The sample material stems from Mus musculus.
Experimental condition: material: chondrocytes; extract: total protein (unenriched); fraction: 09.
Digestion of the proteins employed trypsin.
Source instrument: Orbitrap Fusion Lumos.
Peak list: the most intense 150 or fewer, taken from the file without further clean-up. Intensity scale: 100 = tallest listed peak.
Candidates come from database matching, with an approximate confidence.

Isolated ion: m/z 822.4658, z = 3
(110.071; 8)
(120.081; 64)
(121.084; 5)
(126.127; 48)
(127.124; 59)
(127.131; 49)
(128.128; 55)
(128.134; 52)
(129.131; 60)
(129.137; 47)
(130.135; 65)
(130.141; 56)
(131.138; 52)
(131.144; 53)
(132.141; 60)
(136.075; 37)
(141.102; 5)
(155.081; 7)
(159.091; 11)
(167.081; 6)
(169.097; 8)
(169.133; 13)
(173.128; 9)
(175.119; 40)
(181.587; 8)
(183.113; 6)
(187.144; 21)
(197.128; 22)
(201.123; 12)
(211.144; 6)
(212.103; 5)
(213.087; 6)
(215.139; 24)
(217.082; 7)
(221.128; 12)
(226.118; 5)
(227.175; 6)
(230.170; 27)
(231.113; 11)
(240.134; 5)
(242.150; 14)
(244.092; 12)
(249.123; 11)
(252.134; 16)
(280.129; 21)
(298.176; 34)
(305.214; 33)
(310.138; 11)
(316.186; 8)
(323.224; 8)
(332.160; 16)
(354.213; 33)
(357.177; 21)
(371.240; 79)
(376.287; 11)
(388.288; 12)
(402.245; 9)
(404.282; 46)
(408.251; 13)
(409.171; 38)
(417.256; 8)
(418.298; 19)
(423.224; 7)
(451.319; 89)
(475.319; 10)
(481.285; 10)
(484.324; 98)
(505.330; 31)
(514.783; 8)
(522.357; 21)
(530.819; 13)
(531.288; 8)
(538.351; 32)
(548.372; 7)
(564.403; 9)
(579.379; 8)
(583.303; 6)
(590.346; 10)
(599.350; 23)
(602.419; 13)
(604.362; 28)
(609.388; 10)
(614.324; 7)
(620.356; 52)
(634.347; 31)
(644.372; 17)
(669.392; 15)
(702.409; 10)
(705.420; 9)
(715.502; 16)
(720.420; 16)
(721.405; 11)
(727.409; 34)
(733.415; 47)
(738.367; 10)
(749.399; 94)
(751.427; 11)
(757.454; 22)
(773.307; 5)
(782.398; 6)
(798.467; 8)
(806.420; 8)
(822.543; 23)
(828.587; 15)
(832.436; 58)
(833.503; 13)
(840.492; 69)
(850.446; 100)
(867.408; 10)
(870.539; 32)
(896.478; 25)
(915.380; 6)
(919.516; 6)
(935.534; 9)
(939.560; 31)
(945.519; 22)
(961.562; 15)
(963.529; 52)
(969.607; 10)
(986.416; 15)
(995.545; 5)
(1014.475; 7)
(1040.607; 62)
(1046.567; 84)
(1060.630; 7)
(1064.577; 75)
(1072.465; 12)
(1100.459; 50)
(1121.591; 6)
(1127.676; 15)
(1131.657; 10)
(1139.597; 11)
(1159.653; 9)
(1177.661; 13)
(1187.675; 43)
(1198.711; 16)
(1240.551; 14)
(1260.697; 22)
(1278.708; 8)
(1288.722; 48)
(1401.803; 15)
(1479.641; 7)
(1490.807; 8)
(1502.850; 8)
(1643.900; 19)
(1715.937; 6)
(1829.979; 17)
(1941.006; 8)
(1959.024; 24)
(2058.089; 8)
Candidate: [TMTpro]-VTN[Deamidated]ETLTLTFTVLQDIPVR - 0.99
Theoretical neutral mass: 2464.3749 Da
Explained intensity: 64%
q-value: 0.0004
Protein: Alpha-2-macroglobulin (A2M, Q7SIH1)
Position in protein: 1458-1476
Precursor neutral mass: 2464.376 Da
Order not shown by the fragments: P17-V18
Marked peaks: immonium F 120.081, immonium F isotope 121.084, tag reporter 126.127, tag reporter 127.124, tag reporter 127.131, tag reporter 128.128, tag reporter 128.134, tag reporter 129.131, tag reporter 129.137, tag reporter 130.135, tag reporter 130.141, tag reporter 131.138, tag reporter 131.144, tag reporter 132.141, int(PV-CO) 169.133, int(TV-CO) 173.128, y_1 175.119, int(TV-H2O) 183.113, int(TL-CO) 187.144, int(PV) 197.128, int(TV) 201.123, int(IP) 211.144, int(TL) 215.139, int(TN[Deamidated]) 217.082, int(TF-CO) 221.128, int(TF-H2O) 231.113, int(LQ) 242.150, int(QD) 244.092, int(TF) 249.123, int(TLT-H2O) 298.176, whole tag 305.214, int(TLT) 316.186, y_3-NH3 354.213, int(LQD) 357.177, y_3 371.240, a_1 376.287, b_1 404.282, y_4 484.324, b_2 505.330, y_5 599.350, b_3 620.356, a_4 721.405, y_6 727.409, b_4 749.399, b_5-H2O 832.436, y_7 840.492, b_5 850.446, a_6 935.534, y_8 939.560, b_6-H2O 945.519, b_6 963.529, y_9 1040.607, b_7-H2O 1046.567, b_7 1064.577, b_8-H2O 1159.653, b_8 1177.661, y_10 1187.675, b_9-H2O 1260.697, b_9 1278.708, y_11 1288.722, y_12 1401.803, y_13 1502.850